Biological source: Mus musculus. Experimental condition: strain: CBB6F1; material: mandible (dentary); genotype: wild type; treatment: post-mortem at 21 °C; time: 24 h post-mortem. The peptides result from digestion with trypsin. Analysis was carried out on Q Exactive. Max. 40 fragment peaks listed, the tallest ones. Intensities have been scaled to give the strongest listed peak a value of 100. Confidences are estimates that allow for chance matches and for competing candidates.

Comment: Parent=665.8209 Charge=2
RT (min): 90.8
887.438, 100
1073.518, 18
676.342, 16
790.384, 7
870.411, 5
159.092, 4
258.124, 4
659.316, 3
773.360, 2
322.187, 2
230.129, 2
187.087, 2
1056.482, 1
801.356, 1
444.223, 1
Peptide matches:
  AWWPNPQEFR (prob. 99%)
Elemental formula: C64H83N17O15
Theoretical neutral mass: 1329.6255 Da
Intensity explained: 98%
Backbone bonds with an ion: 5 of 9
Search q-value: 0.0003
Order not shown by the fragments: A1-W2, P6-E8, F9-R10
Peak identities: y2 322.187, y5 676.342, y6 790.384, y7 887.438, y7 2+ 444.223, y8 1073.518, b2 258.124, y5-NH3 659.316, y6-NH3 773.360, y7-NH3 870.411, y8-NH3 1056.482, a2 230.129, imm. W 159.092